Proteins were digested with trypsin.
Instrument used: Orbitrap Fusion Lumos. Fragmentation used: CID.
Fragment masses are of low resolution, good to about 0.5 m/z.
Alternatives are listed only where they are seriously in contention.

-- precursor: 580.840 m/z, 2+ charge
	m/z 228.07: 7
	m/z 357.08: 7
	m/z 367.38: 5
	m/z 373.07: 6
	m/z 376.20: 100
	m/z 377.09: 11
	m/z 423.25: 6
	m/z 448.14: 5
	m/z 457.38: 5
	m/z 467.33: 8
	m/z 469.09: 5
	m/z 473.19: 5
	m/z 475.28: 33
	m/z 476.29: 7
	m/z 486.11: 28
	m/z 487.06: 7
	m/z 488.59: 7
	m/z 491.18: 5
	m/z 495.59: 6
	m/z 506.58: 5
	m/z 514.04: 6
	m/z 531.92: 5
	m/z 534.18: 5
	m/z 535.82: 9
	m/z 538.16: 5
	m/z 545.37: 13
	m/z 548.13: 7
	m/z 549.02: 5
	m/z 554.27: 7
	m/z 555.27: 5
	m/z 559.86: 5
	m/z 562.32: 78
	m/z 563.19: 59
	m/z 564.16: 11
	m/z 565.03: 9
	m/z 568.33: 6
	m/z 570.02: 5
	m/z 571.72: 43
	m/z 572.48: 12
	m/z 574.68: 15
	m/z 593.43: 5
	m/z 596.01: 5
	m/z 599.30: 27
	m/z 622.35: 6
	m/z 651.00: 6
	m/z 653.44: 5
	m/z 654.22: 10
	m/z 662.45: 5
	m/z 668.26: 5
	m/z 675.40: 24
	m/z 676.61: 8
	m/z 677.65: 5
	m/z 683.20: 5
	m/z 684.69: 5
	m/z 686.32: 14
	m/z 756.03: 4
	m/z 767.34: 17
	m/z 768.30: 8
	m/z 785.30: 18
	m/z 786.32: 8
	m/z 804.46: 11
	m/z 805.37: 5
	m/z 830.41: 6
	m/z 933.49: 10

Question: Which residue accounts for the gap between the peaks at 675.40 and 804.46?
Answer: The match is glutamate (E): gap 129.06, residue mass 129.04.

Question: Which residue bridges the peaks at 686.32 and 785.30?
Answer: The gap is 98.98, which matches valine (V), residue mass 99.07.

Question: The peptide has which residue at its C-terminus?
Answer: That is lysine (K).

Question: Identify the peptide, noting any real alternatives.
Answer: INEEISVK(tmt) (0.99)

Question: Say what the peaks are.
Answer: 228.07 is b2, 357.08 is b3, 376.20 is y1, 377.09 is y1 isotope, 457.38 is y2-H2O, 467.33 is y6 2+, 469.09 is b4-NH3, 475.28 is y2, 476.29 is y2 isotope, 486.11 is b4, 487.06 is b4 isotope, 545.37 is y3-NH3, 562.32 is y3, 571.72 is parent-H2O 2+, 599.30 is b5, 668.26 is b6-H2O, 675.40 is y4, 686.32 is b6, 767.34 is b7-H2O, 785.30 is b7, 786.32 is b7 isotope, 804.46 is y5, 805.37 is y5 isotope, 933.49 is y6

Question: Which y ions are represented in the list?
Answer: y1, y2, y3, y4, y5 and y6.